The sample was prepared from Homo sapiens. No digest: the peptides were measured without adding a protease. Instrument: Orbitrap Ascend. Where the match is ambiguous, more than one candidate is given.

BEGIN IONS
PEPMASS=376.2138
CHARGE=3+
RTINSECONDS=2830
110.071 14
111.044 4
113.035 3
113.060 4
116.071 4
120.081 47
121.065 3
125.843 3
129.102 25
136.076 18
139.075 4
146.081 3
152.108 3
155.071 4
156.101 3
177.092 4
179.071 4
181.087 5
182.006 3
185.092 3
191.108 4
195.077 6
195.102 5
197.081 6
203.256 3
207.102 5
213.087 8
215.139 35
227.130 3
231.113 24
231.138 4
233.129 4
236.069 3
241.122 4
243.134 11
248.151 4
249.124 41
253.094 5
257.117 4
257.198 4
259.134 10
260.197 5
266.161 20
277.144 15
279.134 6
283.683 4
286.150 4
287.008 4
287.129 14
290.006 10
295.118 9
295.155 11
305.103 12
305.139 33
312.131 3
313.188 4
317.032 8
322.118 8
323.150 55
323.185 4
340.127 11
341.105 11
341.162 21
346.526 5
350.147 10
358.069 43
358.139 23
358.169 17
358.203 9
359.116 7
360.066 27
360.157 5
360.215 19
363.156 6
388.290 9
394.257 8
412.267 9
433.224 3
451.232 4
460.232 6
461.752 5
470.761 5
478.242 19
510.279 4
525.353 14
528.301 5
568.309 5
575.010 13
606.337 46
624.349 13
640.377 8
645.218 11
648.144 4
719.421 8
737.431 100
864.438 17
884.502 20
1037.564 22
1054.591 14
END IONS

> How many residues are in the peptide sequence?
It contains 9 residues.

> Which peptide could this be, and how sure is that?
LEFPDHKKI (confidence 0.99)

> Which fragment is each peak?
260.197: y2
388.290: y3
525.353: y4
640.377: y5
737.431: y6
884.502: y7
243.134: b2
719.421: y6-H2O
360.215: y6-H2O++
215.139: a2
350.147: int PDH
360.157: int FPD
394.257: int HKK
478.242: int PDHK
606.337: int PDHKK
110.071: imm H
120.081: imm F

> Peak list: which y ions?
y2, y3, y4, y5, y6 and y7.

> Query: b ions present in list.
b2.

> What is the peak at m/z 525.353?
The ion y4 accounts for m/z 525.353: the last 4 residues (HKKI), charge 1+.

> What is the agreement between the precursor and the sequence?
The theoretical m/z is 376.2134, which gives an error of +1.2 ppm.